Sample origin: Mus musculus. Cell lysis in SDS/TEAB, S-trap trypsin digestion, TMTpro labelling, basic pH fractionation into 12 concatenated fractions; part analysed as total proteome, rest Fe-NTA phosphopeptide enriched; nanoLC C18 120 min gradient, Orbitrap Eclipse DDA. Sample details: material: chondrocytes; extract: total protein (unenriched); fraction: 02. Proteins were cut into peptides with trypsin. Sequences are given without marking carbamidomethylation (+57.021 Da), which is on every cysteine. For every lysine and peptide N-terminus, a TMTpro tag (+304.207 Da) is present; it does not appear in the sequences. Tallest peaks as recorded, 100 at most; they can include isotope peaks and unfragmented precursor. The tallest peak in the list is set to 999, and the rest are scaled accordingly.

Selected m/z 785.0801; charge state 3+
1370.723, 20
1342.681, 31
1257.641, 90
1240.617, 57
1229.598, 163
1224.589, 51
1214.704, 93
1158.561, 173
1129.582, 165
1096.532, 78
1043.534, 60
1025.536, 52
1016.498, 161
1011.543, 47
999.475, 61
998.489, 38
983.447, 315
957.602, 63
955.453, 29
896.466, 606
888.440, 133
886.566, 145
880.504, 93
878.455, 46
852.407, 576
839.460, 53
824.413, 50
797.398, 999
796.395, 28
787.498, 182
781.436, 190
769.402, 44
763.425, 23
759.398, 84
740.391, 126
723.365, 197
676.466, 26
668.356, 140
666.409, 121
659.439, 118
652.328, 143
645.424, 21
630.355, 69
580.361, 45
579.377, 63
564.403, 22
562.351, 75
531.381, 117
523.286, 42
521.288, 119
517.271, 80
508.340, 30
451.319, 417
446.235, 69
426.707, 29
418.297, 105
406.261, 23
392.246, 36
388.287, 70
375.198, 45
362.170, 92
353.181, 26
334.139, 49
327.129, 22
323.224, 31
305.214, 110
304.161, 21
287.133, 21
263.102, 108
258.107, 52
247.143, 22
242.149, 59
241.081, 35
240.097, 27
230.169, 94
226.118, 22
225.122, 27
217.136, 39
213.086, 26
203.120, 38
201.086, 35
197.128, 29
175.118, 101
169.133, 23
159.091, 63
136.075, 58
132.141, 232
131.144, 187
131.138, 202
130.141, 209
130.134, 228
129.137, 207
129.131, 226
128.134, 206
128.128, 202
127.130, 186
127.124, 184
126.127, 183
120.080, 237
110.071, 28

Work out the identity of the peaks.
451.319,y1
579.377,y2
666.409,y3
781.436,y4
880.504,y5
1011.543,y6
406.261,b1
521.288,b2
668.356,b3
797.398,b4
896.466,b5
1043.534,b6
1158.561,b7
1229.598,b8
1342.681,b9
562.351,y2-17
763.425,y4-18
878.455,b5-18
769.402,a4
247.143,int VF
263.102,int DF
334.139,int FDA
362.170,int VFD
120.080,imm F
305.214,intact tag
126.127,reporter ion
127.124,reporter ion
127.130,reporter ion
128.128,reporter ion
128.134,reporter ion
129.131,reporter ion
129.137,reporter ion
130.134,reporter ion
130.141,reporter ion
131.138,reporter ion
131.144,reporter ion
132.141,reporter ion

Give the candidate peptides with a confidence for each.
* TDFEVFDALMVDSQK (almost certain, 99%)
Apparently also in the isolation window: LIQQVAQEIWVCEK, charge 3, m/z 784.78; its peaks: b2 531.381, y2 580.361, b3 659.439, y3 740.391, b4 787.498, y4 839.460, b5 886.566, b6 957.602, y5 1025.536, b8 1214.704